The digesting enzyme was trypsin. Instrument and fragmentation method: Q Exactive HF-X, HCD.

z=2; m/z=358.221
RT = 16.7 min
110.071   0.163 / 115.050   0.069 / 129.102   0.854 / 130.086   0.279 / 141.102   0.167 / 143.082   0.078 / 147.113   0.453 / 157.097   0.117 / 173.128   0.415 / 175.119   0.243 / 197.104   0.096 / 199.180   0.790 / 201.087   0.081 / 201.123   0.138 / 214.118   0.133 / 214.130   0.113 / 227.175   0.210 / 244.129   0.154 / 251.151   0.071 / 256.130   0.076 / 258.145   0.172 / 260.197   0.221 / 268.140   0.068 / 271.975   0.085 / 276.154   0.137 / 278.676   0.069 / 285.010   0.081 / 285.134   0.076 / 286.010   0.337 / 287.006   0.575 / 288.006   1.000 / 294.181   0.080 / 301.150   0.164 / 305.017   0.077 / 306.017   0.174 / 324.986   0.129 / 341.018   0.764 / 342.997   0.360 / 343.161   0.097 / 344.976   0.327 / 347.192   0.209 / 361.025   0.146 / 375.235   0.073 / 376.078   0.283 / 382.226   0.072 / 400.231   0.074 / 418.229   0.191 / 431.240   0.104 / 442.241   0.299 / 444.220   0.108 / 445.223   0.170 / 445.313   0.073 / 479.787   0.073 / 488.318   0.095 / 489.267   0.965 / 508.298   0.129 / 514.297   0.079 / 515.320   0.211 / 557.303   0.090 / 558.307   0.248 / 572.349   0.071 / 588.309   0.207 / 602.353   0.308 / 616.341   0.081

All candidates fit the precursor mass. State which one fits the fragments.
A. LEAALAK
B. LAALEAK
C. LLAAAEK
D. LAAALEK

Answer C: LLAAAEK. b and y ions matched in the spectrum: 2 for A, 3 for B, 7 for C and 3 for D.

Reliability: 0.99
Assignments: 129.102: y1-H2O, 130.086: y1-NH3, 147.113: y1, 199.180: a2, 214.118: int AAA, 227.175: b2, 258.145: y2-H2O, 276.154: y2, 343.161: int AAAE, 347.192: y3, 418.229: y4, 489.267: y5, 602.353: y6